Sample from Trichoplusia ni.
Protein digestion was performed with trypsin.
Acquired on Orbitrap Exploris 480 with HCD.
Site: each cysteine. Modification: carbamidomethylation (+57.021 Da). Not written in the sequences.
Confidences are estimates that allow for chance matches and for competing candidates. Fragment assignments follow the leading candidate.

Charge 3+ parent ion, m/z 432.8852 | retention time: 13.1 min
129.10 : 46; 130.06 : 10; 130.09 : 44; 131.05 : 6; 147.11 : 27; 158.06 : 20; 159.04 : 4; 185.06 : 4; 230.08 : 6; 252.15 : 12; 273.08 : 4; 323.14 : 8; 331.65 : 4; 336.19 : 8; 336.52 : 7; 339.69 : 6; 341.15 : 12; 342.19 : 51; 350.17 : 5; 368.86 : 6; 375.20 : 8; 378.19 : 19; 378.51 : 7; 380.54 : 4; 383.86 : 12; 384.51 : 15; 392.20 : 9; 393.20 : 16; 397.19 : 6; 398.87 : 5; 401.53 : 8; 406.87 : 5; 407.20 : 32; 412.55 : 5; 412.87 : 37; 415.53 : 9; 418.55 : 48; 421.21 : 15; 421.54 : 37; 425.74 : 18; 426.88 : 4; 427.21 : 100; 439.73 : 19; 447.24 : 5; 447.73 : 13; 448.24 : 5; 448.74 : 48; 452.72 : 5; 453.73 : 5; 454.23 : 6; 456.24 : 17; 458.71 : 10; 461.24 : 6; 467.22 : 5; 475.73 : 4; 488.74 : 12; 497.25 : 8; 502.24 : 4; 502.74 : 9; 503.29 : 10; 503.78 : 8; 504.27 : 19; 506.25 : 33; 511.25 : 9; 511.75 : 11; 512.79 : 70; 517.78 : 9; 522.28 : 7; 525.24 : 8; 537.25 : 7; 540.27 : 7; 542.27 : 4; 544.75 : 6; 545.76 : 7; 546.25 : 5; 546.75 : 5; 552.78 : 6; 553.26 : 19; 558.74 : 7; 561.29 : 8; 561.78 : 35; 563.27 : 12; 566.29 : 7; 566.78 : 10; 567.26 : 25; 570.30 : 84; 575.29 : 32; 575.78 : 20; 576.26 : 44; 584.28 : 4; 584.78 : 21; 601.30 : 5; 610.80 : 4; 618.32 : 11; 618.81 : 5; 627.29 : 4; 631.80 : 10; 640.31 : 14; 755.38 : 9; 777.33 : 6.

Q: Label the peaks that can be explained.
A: 147.11 y1 +K | 503.29 y4 +RAE | 252.15 y4 2+ | 618.32 y5 +D | 755.38 y6 +H | 378.19 y6 2+ | 456.24 y7 2+ +R | 512.79 y8 2+ +I | 342.19 y8 3+ | 570.30 y9 2+ +D | 380.54 y9 3+ | 158.06 b1 +[+43.0058]-N | 273.08 b2 +D | 542.27 b4 +IR | 475.73 b7 2+ +HDR | 511.25 b8 2+ +A | 129.10 y1-H2O | 130.09 y1-NH3 | 601.30 y5-NH3 | 447.24 y7-H2O 2+ | 447.73 y7-NH3 2+ | 503.78 y8-H2O 2+ | 504.27 y8-NH3 2+ | 561.29 y9-H2O 2+ | 561.78 y9-NH3 2+ | 525.24 b4-NH3 | 331.65 b5-NH3 2+ | 777.33 b6-NH3 | 467.22 b7-NH3 2+ | 502.24 b8-H2O 2+ | 502.74 b8-NH3 2+ | 567.26 b9-NH3 2+ | 130.06 a1 | 426.88 parent-H2O 3+ | 427.21 parent-NH3 3+ | 522.28 internal DIRH | 511.75 b8 2+ isotope

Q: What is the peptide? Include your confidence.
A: [+43.0058]-NDIRHDRAEK
Probability correct: 85%